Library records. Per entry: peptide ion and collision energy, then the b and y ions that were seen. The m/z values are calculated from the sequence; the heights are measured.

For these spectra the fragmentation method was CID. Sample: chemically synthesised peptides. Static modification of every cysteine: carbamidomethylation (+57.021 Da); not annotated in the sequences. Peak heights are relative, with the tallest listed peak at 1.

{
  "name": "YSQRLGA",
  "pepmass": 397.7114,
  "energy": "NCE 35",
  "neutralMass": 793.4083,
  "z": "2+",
  "mz": [147.0764, 251.1026, 260.1605, 268.1348, 272.6637, 316.1797, 324.6768, 353.1876, 379.1612, 416.2616, 535.2623, 544.3202, 631.3522, 648.3464, 705.3679],
  "relInt": [0.13, 0.49, 0.08, 0.01, 0.04, 0.07, 0.04, 0.19, 0.08, 0.25, 0.13, 1.00, 0.43, 0.22, 0.05],
  "ion": ["y2+", "b2+", "y3+", "b4++", "y5++", "y6++", "b5++", "b6++", "b3+", "y4+", "b4+", "y5+", "y6+", "b5+", "b6+"]
}

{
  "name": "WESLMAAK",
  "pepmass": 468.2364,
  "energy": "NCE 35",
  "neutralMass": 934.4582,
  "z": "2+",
  "mz": [289.1870, 316.1292, 533.3116, 620.3436, 749.3862],
  "relInt": [0.03, 0.40, 0.03, 1.00, 0.13],
  "ion": ["y3+", "b2+", "y5+", "y6+", "y7+"]
}

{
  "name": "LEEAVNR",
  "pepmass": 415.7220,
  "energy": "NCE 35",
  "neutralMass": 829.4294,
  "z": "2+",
  "mz": [175.1190, 243.1339, 289.1619, 359.1799, 372.1765, 388.2303, 443.2137, 459.2674, 542.2820, 588.3100, 717.3526],
  "relInt": [0.02, 0.46, 0.08, 0.14, 0.09, 0.11, 0.05, 0.19, 0.03, 1.00, 0.07],
  "ion": ["y1+", "b2+", "y2+", "y6++", "b3+", "y3+", "b4+", "y4+", "b5+", "y5+", "y6+"]
}

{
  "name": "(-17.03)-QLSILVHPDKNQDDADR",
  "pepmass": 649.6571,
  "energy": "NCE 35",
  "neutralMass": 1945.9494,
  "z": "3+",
  "mz": [312.1554, 361.1830, 417.1729, 425.2395, 476.2100, 481.2203, 538.3235, 587.2602, 591.2369, 614.8379, 637.3920, 655.7896, 678.8671, 705.3239, 719.2955, 736.3806, 761.8658, 774.4509, 793.8941, 818.4079, 833.3384, 861.9239, 886.9261, 961.4333, 986.5306, 1076.4603, 1114.6255, 1173.5131],
  "relInt": [0.03, 0.15, 0.03, 0.39, 0.19, 0.07, 0.42, 0.81, 0.19, 0.06, 0.13, 0.10, 0.06, 0.59, 0.10, 0.14, 1.00, 0.32, 0.10, 0.11, 0.11, 0.11, 0.22, 0.12, 0.04, 0.06, 0.06, 0.14],
  "ion": ["b3+", "y3+", "y7++", "b4+", "y4+", "y8++", "b5+", "y10++", "y5+", "b11++", "b6+", "y11++", "b12++", "y12++", "y6+", "b13++", "y13++", "b7+", "b14++", "y14++", "y7+", "y15++", "b16++", "y8+", "b9+", "y9+", "b10+", "y10+"]
}

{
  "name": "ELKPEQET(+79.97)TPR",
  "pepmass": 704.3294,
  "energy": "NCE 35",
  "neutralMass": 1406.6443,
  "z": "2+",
  "mz": [272.1717, 371.2289, 373.2194, 468.2816, 470.6922, 518.2233, 519.2186, 554.2334, 568.7472, 583.2661, 597.3243, 639.8081, 683.2760, 725.3828, 811.3346, 854.4254, 940.3772, 1035.4395, 1037.4299, 1136.4871, 1165.5249],
  "relInt": [0.22, 0.08, 0.33, 0.01, 0.03, 0.01, 0.06, 0.03, 0.02, 0.33, 0.06, 0.34, 0.14, 0.05, 0.02, 0.05, 0.11, 0.02, 1.00, 0.05, 0.01],
  "ion": ["y2+", "b3+", "y3+", "b4+", "y7++", "b8++", "y8++", "y4+", "b9++", "y9++", "b5+", "y10++", "y5+", "b6+", "y6+", "b7+", "y7+", "b8+", "y8+", "b9+", "y9+"]
}

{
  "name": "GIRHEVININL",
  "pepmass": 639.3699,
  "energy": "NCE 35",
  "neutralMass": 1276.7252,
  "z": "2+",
  "mz": [246.1448, 327.2139, 346.6956, 359.2289, 403.2376, 460.2591, 464.2728, 473.2718, 476.2665, 516.8011, 554.3171, 573.8226, 586.3559, 593.3154, 610.8591, 685.4243, 692.3839, 805.4679, 814.4669, 919.5108, 951.5258, 1032.5948],
  "relInt": [0.06, 0.03, 0.02, 0.04, 0.04, 0.44, 0.03, 0.05, 0.01, 0.59, 0.05, 1.00, 0.08, 0.08, 0.09, 0.03, 0.17, 0.28, 0.02, 0.13, 0.02, 0.23],
  "ion": ["y2+", "b3+", "b6++", "y3+", "b7++", "b8++", "b4+", "y4+", "y8++", "b9++", "y9++", "b10++", "y5+", "b5+", "y10++", "y6+", "b6+", "b7+", "y7+", "b8+", "y8+", "b9+"]
}

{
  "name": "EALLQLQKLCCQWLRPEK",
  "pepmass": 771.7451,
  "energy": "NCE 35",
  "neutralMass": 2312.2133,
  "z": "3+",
  "mz": [314.1711, 373.2082, 414.7400, 427.2551, 462.7793, 519.3213, 529.3093, 555.3137, 558.7845, 599.3367, 638.7999, 642.3933, 668.3978, 679.3520, 695.3419, 743.3812, 759.3894, 796.4564, 823.4187, 828.4727, 836.4209, 879.9608, 892.9630, 924.5513, 943.9901, 956.5312, 971.0135, 1000.5320, 1019.5399, 1037.6354, 1057.0741, 1084.0612, 1092.5927, 1116.5619, 1197.6660, 1276.5925, 1389.6766],
  "relInt": [0.05, 0.08, 0.01, 0.02, 0.01, 0.03, 0.13, 0.05, 0.02, 0.06, 0.10, 0.16, 0.06, 0.19, 0.15, 0.27, 0.31, 0.05, 0.37, 0.15, 0.05, 0.98, 0.04, 0.04, 1.00, 0.05, 0.20, 0.77, 0.09, 0.04, 0.26, 0.11, 0.07, 0.05, 0.03, 0.03, 0.02],
  "ion": ["b3+", "y3+", "y6++", "b4+", "b8++", "b9++", "y4+", "b5+", "y8++", "b10++", "y9++", "y5+", "b6+", "b11++", "y10++", "b12++", "y11++", "b7+", "y12++", "y6+", "b13++", "y13++", "b14++", "b8+", "y14++", "y7+", "b15++", "y15++", "b16++", "b9+", "y16++", "b17++", "y17++", "y8+", "b10+", "y9+", "y10+"]
}

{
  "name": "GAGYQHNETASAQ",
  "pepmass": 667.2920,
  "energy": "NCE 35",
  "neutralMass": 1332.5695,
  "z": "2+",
  "mz": [218.1135, 305.1456, 376.1827, 429.1910, 477.2303, 493.2203, 515.2228, 558.7389, 574.7520, 594.2574, 603.2627, 614.2681, 720.3159, 728.3110, 857.3748, 958.4013, 985.4333, 1029.4385, 1116.4705, 1187.5076],
  "relInt": [0.09, 0.13, 0.08, 0.06, 0.11, 0.02, 0.01, 0.12, 0.02, 0.46, 0.08, 0.11, 0.03, 0.02, 0.25, 0.19, 0.06, 0.67, 0.52, 1.00],
  "ion": ["y2+", "y3+", "y4+", "y8++", "y5+", "y9++", "b10++", "b11++", "y10++", "b12++", "y11++", "b6+", "y7+", "b7+", "y8+", "b9+", "y9+", "b10+", "b11+", "b12+"]
}

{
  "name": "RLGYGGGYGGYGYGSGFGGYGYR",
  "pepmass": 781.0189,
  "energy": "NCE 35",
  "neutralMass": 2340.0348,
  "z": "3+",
  "mz": [327.2139, 338.1823, 395.2037, 410.1928, 438.7036, 469.7276, 482.2196, 490.2773, 510.7303, 547.2987, 551.2593, 558.2671, 579.7700, 592.2620, 604.3202, 615.2885, 620.7727, 661.3416, 672.3100, 689.8124, 702.3044, 730.8151, 733.3284, 759.3259, 761.8391, 819.3784, 824.4050, 835.3734, 840.8575, 863.8840, 869.3682, 876.3999, 881.4265, 892.3948, 897.8790, 926.3897, 938.4479, 963.4319, 973.9265, 1002.4372, 1020.4534, 1036.4321, 1083.9689, 1101.5112, 1158.5327, 1183.5167, 1240.5382, 1321.5961, 1378.6174, 1465.6495, 1522.6710],
  "relInt": [0.01, 0.05, 0.31, 0.03, 0.02, 0.07, 0.04, 0.02, 0.14, 0.03, 0.19, 0.15, 0.21, 0.17, 0.04, 0.37, 0.33, 0.94, 1.00, 0.23, 0.14, 0.04, 0.63, 0.19, 0.37, 0.29, 0.12, 0.81, 0.05, 0.35, 0.02, 0.60, 0.09, 0.17, 0.03, 0.03, 0.18, 0.31, 0.42, 0.29, 0.80, 0.05, 0.21, 0.27, 0.21, 0.11, 0.16, 0.14, 0.04, 0.01, 0.01],
  "ion": ["b3+", "y2+", "y3+", "y7++", "y8++", "b10++", "y9++", "b4+", "y10++", "b5+", "b11++", "y4+", "b12++", "y11++", "b6+", "y5+", "y12++", "b7+", "y6+", "b14++", "y13++", "y14++", "b15++", "y15++", "b16++", "y7+", "b8+", "b17++", "y16++", "b18++", "y17++", "y8+", "b9+", "b19++", "y18++", "y19++", "b10+", "y9+", "b20++", "b21++", "y10+", "y21++", "b22++", "b11+", "b12+", "y11+", "y12+", "b13+", "b14+", "b15+", "b16+"]
}